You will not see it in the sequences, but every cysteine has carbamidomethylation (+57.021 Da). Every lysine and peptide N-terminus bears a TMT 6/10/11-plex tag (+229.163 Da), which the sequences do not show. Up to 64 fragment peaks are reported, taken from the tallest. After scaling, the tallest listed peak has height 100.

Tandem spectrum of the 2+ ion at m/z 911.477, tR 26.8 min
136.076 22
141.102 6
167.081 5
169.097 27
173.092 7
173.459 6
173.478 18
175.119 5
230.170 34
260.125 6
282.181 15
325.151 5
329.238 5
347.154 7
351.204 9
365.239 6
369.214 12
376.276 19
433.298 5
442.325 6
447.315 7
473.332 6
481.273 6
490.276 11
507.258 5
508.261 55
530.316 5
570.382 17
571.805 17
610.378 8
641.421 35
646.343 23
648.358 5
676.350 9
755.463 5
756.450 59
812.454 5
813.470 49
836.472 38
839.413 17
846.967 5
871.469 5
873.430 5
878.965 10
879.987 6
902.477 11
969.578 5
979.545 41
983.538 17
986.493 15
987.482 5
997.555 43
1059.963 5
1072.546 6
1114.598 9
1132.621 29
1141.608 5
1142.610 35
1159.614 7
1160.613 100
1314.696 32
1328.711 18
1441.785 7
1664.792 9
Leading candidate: YDPAYFPEYAK
Conf.: 0.99
Formula: C83[13C]8H126N14[15N]2O23; Calculated mass: 1820.9391 Da; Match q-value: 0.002; Protein: Uncharacterized protein (CHLRE_11g467640v5, A8JA22); Organism: Chlamydomonas reinhardtii; Observed mass: 1820.939 Da; Order not fixed by the main ion series: Y1-D2, P3-A4, P7-E8
What each peak is: {"y1": 376.276, "y2": 447.315, "y3": 610.378, "y5": 836.472, "y6": 983.538, "y9": 1314.696, "b2": 508.261, "b4": 676.350, "b5": 839.413, "b6": 986.493, "a1": 365.239, "a4": 648.358, "prec-H2O 2+": 902.477, "immonium Y": 136.076, "cleaved tag": 230.170}

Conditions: Species sampled: Chlamydomonas reinhardtii. Experimental condition: material: extracellular vesicles from culture medium. Proteins were subjected to digestion with trypsin. The instrument in this experiment was Orbitrap Fusion; ions were fragmented by HCD.